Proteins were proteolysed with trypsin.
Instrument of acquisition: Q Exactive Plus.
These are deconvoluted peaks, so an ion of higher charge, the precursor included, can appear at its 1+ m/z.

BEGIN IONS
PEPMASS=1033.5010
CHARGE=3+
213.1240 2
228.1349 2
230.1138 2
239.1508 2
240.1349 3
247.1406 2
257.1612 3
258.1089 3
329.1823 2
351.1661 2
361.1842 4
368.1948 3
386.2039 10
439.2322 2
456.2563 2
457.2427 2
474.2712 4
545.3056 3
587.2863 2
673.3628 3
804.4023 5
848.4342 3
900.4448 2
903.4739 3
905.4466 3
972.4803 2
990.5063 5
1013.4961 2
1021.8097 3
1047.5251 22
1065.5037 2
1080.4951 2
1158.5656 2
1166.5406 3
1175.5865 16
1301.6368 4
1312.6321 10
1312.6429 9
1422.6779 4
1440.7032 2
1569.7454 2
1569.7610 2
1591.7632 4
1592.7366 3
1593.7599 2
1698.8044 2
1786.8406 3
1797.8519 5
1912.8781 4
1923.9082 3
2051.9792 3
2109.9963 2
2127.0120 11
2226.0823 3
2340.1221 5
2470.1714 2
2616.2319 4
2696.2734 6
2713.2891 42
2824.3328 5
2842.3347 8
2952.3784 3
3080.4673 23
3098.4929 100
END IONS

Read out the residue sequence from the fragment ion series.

Taking the precursor at m/z 1033.5010 with its charge of 3+, we get a neutral mass of 3097.481 Da.

y ladder (C-terminus first), start = water + proton (19.018):
y ion 361.1842: +342.1664 = perhaps R + W (order unknown)
y ion 474.2712: +113.0870 = L/I
y ion 545.3056: +71.0344 = A
y ion 673.3628: +128.0572 = Q
y ion 804.4023: +131.0395 = M
y ion 903.4739: +99.0716 = V
y ion 990.5063: +87.0324 = S
y ion 1047.5251: +57.0188 = G
y ion 1175.5865: +128.0614 = Q
y ion 1312.6429: +137.0564 = H
y ion 1440.7032: +128.0603 = Q
y ion 1569.7454: +129.0422 = E
y ion 1698.8044: +129.0590 = E
y ion 2127.0120: +428.2076 = a gap of unknown composition
y ion 2226.0823: +99.0703 = V
y ion 2340.1221: +114.0398 = N
y ion 2616.2319: +276.1098 = perhaps E + F (order unknown)
y ion 2713.2891: +97.0572 = P
y ion 2842.3347: +129.0456 = E
MH+ exceeds the last y ion by 256.15, corresponding to perhaps K + Q (order unknown)

Start at 1.007 (a proton) and follow the b series from the N-terminus:
b2 257.1612: +256.1539 = perhaps K + Q (order unknown)
b3 386.2039: +129.0427 = E
b ion 972.4803: +586.2764 = a gap of unknown composition
b ion 1301.6368: +329.1565 = a gap of unknown composition
b ion 1786.8406: +485.2038 = a gap of unknown composition
b ion 1923.9082: +137.0676 = H
b ion 2051.9792: +128.0710 = Q

Across the two ladders, b 1301.6368 to the complement of y 1698.8044: 99.05 = V

From these steps alone: [gap 256.1539]EP[gap 276.1098]NV[gap 329.1565]VEEQHQGSVMQAL[gap 342.1664]. Read L as L or I.

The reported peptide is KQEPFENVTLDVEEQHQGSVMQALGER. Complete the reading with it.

Gap 256.1539 -> KQ (256.154)
Gap 276.1098 -> FE (276.111)
Gap 329.1565 -> TLD (329.159)
Gap 342.1664 -> GER (342.165)
The whole peptide comes to 3097.477 Da, against 3097.481 measured.

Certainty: 0.99
Peaks accounted for: precursor = 3098.4929, y(24) = 2713.2891, y(10) = 1047.5251, y(11) = 1175.5865, y(19) = 2127.0120, b(3) = 386.2039, y(12) = 1312.6429, y(25) = 2842.3347, y(24)-NH3 = 2696.2734, y(7) = 804.4023, y(9) = 990.5063, y(16) = 1797.8519, y(25)-H2O = 2824.3328, y(21) = 2340.1221, y(13)-H2O = 1422.6779, b(11) = 1301.6368, y(17) = 1912.8781, y(3) = 361.1842, y(23) = 2616.2319, y(4) = 474.2712, y(20) = 2226.0823, y(6) = 673.3628, b(17) = 2051.9792, b(2) = 257.1612, internal QE = 258.1089, b(16) = 1923.9082, b(15) = 1786.8406, b(2)-NH3 = 240.1349, y(8) = 903.4739, y(5) = 545.3056, y(26)-H2O = 2952.3784, b(3)-H2O = 368.1948, y(11)-NH3 = 1158.5656, b(2)-H2O = 239.1508, internal QE-CO = 230.1138, y(15) = 1698.8044, y(13) = 1440.7032, internal PFENV = 587.2863, y(19)-NH3 = 2109.9963, y(4)-NH3 = 457.2427, y(14) = 1569.7454, b(8) = 972.4803, y(18) 2+ = 1013.4961, y(4)-H2O = 456.2563